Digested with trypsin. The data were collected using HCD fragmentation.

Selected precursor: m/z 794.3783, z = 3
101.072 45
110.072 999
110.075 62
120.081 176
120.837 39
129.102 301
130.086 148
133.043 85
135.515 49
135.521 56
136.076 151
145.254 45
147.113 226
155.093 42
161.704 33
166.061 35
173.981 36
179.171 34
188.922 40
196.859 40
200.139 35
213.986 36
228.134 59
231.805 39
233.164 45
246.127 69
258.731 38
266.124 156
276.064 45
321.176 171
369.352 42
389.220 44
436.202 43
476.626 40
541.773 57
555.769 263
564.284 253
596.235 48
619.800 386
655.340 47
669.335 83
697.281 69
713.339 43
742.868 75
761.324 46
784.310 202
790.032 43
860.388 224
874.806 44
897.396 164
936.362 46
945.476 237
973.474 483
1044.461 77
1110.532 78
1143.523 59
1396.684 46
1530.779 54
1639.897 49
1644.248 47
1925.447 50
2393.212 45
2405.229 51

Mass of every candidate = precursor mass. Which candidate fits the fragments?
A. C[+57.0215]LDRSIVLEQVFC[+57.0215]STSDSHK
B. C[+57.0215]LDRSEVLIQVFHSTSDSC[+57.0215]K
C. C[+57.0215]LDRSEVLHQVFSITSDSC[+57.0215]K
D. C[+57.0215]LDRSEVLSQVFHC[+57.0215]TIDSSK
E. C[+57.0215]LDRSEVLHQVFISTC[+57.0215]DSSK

The answer is C[+57.0215]LDRSEVLHQVFISTC[+57.0215]DSSK, option E. Matched b and y ions stand at 1 for A, 7 for B, 14 for C, 6 for D and 17 for E.

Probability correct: 0.99
Annotation:
- imm. Q, 101.07
- imm. H, 110.07
- imm. F, 120.08
- y1-H2O, 129.10
- y1-NH3, 130.09
- a1, 133.04
- y1, 147.11
- int QV-CO, 200.14
- int QV, 228.13
- a2, 246.13
- int HQ, 266.12
- int C[+57.0215]D, 276.06
- y3, 321.18
- y4, 436.20
- b9²⁺, 555.77
- y5, 596.24
- b10²⁺, 619.80
- b11²⁺, 669.34
- y6, 697.28
- b12²⁺, 742.87
- b6, 761.32
- y7, 784.31
- b7, 860.39
- y8, 897.40
- a8, 945.48
- b8, 973.47
- y9, 1044.46
- b9, 1110.53
- y10, 1143.52